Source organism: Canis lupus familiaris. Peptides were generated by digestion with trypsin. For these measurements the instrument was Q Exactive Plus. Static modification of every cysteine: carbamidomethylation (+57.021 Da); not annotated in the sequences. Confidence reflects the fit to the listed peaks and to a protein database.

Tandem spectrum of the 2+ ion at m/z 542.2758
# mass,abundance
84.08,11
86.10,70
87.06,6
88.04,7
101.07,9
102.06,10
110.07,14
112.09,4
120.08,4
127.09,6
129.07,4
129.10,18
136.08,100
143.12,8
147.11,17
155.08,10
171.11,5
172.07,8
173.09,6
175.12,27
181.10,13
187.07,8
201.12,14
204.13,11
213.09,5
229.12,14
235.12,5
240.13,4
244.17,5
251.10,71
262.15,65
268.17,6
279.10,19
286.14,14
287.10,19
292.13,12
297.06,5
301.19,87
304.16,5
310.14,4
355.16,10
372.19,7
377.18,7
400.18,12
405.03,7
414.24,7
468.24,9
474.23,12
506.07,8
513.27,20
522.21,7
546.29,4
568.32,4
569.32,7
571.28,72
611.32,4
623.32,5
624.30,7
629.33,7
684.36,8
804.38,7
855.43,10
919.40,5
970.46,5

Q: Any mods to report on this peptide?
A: The answer is no.

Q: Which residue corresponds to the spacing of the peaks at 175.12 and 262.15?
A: The gap comes to 87.03. The residue that fits is serine (S), residue mass 87.03.

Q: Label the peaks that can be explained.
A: 175.12 is y1+; 262.15 is y2+; 377.18 is y3+; 474.23 is y4+; 571.28 is y5+; 684.36 is y6+; 855.43 is y8+; 970.46 is y9+; 229.12 is b2+; 286.14 is b3+; 400.18 is b4+; 513.27 is b5+; 201.12 is a2+; 372.19 is a4+; 287.10 is int(DGN); 310.14 is int(PPD); 86.10 is imm L/I; 87.06 is imm N; 88.04 is imm D; 112.09 is imm R-NH3

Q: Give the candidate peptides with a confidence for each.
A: LDGNLPPDSR, high